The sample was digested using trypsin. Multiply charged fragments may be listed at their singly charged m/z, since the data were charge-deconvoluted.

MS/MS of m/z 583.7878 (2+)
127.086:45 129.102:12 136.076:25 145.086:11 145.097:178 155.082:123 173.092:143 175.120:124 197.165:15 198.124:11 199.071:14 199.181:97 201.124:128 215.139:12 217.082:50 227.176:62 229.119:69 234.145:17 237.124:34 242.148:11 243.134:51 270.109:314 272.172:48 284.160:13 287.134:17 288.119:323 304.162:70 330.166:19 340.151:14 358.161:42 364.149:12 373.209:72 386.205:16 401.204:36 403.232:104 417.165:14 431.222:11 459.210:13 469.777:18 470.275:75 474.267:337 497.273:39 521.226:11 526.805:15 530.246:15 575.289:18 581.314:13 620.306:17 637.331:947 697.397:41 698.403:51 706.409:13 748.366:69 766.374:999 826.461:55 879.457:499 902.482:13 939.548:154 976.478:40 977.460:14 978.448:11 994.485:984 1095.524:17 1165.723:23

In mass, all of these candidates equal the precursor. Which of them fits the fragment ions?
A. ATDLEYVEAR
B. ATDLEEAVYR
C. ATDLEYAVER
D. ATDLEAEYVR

C fits best. Number of matched b and y ions: 11 for A, 10 for B, 13 for C and 10 for D.

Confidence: confident, 99%
Fragment ions:
136.076 → imm(Y)
145.097 → a2
155.082 → b2-18
173.092 → b2
175.120 → y1
199.071 → TD-18 internal
201.124 → DL-28 internal
215.139 → LE-28 internal
217.082 → TD internal
229.119 → DL internal
243.134 → LE internal
270.109 → b3-18
287.134 → y2-17
288.119 → b3
304.162 → y2
330.166 → TDL internal
340.151 → DLE-18 internal
358.161 → DLE internal
364.149 → EYA internal
373.209 → a4
386.205 → y3-17
401.204 → b4
403.232 → y3
459.210 → TDLE internal
474.267 → y4
521.226 → DLEY internal
530.246 → b5
620.306 → y5-17
637.331 → y5
748.366 → y6-18
766.374 → y6
879.457 → y7
976.478 → y8-18
977.460 → y8-17
994.485 → y8
1095.524 → y9